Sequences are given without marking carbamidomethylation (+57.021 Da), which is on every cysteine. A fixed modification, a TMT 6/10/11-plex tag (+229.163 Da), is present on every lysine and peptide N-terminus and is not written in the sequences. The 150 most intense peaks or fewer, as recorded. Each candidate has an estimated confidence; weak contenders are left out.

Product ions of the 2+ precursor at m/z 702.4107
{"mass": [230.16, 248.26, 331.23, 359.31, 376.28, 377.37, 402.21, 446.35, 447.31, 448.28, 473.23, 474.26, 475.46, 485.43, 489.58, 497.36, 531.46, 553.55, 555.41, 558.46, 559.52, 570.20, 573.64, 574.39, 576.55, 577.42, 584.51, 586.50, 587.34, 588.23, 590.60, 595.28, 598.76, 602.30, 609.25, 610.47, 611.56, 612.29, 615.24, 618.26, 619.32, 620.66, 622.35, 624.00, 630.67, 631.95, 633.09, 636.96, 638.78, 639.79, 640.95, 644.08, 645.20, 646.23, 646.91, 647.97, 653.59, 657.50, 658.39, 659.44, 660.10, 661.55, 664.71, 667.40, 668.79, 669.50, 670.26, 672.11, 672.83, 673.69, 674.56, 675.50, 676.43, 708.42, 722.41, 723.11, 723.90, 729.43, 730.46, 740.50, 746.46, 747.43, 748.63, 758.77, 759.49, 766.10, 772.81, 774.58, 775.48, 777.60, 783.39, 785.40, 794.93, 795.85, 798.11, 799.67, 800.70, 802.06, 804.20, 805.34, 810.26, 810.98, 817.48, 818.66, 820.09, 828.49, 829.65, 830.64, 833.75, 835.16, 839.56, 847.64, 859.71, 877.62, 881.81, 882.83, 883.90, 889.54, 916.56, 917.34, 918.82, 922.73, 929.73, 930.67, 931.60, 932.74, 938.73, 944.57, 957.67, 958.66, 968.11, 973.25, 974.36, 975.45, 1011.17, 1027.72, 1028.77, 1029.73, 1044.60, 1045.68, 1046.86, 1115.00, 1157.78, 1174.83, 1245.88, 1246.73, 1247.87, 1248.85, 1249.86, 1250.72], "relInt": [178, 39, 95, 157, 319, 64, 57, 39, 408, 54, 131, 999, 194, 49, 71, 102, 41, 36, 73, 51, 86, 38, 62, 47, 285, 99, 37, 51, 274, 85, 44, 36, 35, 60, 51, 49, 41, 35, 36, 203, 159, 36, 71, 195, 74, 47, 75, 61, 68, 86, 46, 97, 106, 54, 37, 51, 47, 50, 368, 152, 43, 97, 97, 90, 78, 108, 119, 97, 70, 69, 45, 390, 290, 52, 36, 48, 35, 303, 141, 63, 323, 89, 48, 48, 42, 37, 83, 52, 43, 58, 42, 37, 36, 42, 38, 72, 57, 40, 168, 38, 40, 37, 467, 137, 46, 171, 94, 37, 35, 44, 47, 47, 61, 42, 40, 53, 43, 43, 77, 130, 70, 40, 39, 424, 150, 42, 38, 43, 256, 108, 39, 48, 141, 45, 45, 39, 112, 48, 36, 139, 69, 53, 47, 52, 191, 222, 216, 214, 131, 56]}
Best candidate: EDIAAVEAK [confident, 99%]
PTMs: only the fixed ones
Explained intensity: 41%
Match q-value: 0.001
Taxon: Pelagomonas calceolata
Observed mass: 1402.807 Da
Marked peaks:
376.28	y1
447.31	y2
675.50	y4
746.46	y5
817.48	y6
930.67	y7
1045.68	y8
474.26	b2
587.34	b3
658.39	b4
729.43	b5
828.49	b6
957.67	b7
331.23	a1
446.35	a2
359.31	b1 or y1-NH3
377.37	y1 iso1
448.28	y2 iso1
588.23	b3 iso1
659.44	b4 iso1
730.46	b5 iso1
747.43	y5 iso1
818.66	y6 iso1
829.65	b6 iso1
931.60	y7 iso1
958.66	b7 iso1
1046.86	y8 iso1

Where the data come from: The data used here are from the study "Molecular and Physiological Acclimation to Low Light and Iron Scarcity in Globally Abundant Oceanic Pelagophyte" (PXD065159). Sample source (organism): Pelagomonas calceolata. Conditions of this sample: strain: CCMP1756; material: cells; medium: Aquil synthetic seawater; mixed conditions: iron replete, deplete and resupply at high and low light, day and night, plus pooled reference; fraction: 10. Protein digestion was performed with trypsin. MS/MS on LTQ Orbitrap Velos, fragmentation by CID. Fragments were measured at unit resolution, so match them within 0.5 m/z.